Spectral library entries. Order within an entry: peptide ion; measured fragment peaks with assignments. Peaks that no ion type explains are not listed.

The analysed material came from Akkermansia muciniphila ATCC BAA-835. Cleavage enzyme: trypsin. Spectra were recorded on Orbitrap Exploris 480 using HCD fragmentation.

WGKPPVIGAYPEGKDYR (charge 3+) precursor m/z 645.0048
136.075 0.38 [immonium Y]
159.091 0.22 [immonium W]
175.119 0.04 [y1]
186.124 0.13 [int. GK]
197.128 0.05 [int. PV]
244.108 0.03 [b2]
294.181 0.08 [int. PPV]
338.182 0.57 [y2]
355.176 0.15 [b3-17]
372.199 0.07 [b3]
407.264 0.09 [int. PPVI]
418.242 0.06 [b8(2+)]
432.714 0.35 [y7(2+)]
453.209 0.03 [y3]
453.761 0.06 [b9(2+)]
469.255 0.04 [b4]
514.251 0.06 [y8(2+)]
521.272 0.13 [y14(3+)]
527.243 0.05 [int. PEGKD]
535.326 0.06 [int. PPVIGA]
634.811 0.03 [y11(2+)]
638.324 0.17 [y5]
665.378 0.09 [b6]
732.877 0.13 [y13(2+)]
767.366 0.11 [y6]
778.467 0.05 [b7]
781.404 1.00 [y14(2+)]
835.477 0.05 [b8]
864.421 0.80 [y7]
873.958 0.05 [y16(2+)]
906.520 0.20 [b9]
1027.484 0.10 [y8]
1069.586 0.08 [b10]
1155.543 0.17 [y10]
1268.625 0.07 [y11]
Conf.: 0.99

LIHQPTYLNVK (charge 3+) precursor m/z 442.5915
101.071 0.15 [immonium Q]
110.071 0.49 [immonium H]
129.102 0.39 [y1-18]
130.086 0.17 [y1-17]
136.076 0.80 [immonium Y]
147.113 0.29 [y1]
199.180 0.46 [a2]
228.135 0.21 [int. LN]
246.182 0.19 [y2]
246.650 0.10 [b4(2+)]
251.150 0.46 [int. IH]
266.125 0.61 [int. HQ]
336.695 0.15 [b6-18(2+)]
343.199 0.13 [y3-17]
360.224 0.41 [y3]
364.235 0.32 [b3]
379.209 0.36 [int. IHQ]
391.197 0.28 [int. YLN]
472.762 0.11 [y8-18(2+)]
473.309 0.71 [y4]
492.296 0.42 [b4]
541.295 0.18 [y9-18(2+)]
550.298 0.22 [y9(2+)]
598.321 0.21 [y10-17(2+)]
636.371 1.00 [y5]
672.379 0.11 [b6-18]
737.419 0.21 [y6]
816.464 0.18 [y7-18]
834.473 0.44 [y7]
945.511 0.22 [y8-17]
962.530 0.11 [y8]
Conf.: 0.99

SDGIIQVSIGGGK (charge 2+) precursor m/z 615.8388
129.102 0.21 [y1-18]
203.067 0.17 [b2]
260.088 0.66 [b3]
318.177 0.27 [y4]
345.177 0.43 [a4]
355.163 0.09 [b4-18]
373.171 0.32 [b4]
429.755 0.06 [y9(2+)]
431.260 0.18 [y5]
518.298 0.44 [y6]
728.392 0.27 [y8-17]
745.422 0.54 [y8]
858.504 1.00 [y9]
1028.605 0.10 [y11]
Conf.: 0.99

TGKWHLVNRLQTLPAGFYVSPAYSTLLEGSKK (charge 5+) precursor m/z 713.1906
120.081 0.72 [immonium F]
129.102 0.31 [y1-18]
136.076 1.00 [immonium Y]
141.102 0.12 [int. PA-28]
147.113 0.11 [y1]
169.097 0.20 [int. PA]
226.120 0.10 [int. PAG]
256.129 0.12 [int. SPA]
419.260 0.11 [y4]
431.906 0.09 [y12(3+)]
478.936 0.13 [b12(3+)]
516.632 0.17 [b13(3+)]
548.305 0.13 [y5]
591.671 0.11 [b16(3+)]
610.313 0.08 [b5]
647.357 0.97 [y12(2+)]
661.384 0.11 [y6]
667.376 0.10 [b11(2+)]
672.354 0.16 [y19(3+)]
690.873 0.91 [y13(2+)]
708.888 0.16 [b12-18(2+)]
717.904 0.33 [b12(2+)]
723.397 0.15 [b6]
740.406 0.36 [y14(2+)]
765.441 0.16 [b13-18(2+)]
774.447 0.89 [b13(2+)]
821.936 0.26 [y15(2+)]
858.490 0.12 [b15(2+)]
875.510 0.11 [y8]
887.003 0.92 [b16(2+)]
923.976 0.10 [y17(2+)]
960.533 0.86 [b17(2+)]
962.553 0.33 [y9]
1008.037 0.09 [y19(2+)]
1042.070 0.32 [b18(2+)]
1055.553 0.18 [y20-18(2+)]
1125.614 0.22 [y10]
1196.663 0.11 [y11]
1293.709 0.24 [y12]
1380.739 0.14 [y13]
Conf.: 0.99

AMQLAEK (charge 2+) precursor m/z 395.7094
101.071 0.27 [immonium Q]
104.053 1.00 [immonium M]
129.102 0.14 [y1-18]
130.086 0.07 [y1-17]
147.113 0.13 [y1]
175.090 0.33 [a2]
203.084 0.08 [b2]
258.145 0.05 [y2-18]
276.156 0.06 [y2]
285.666 0.04 [y5-18(2+)]
331.145 0.05 [b3]
347.192 0.14 [y3]
442.231 0.04 [int. QLAE]
460.276 0.18 [y4]
570.323 0.11 [y5-18]
571.305 0.30 [y5-17]
588.334 0.24 [y5]
719.375 0.11 [y6]
Conf.: 0.99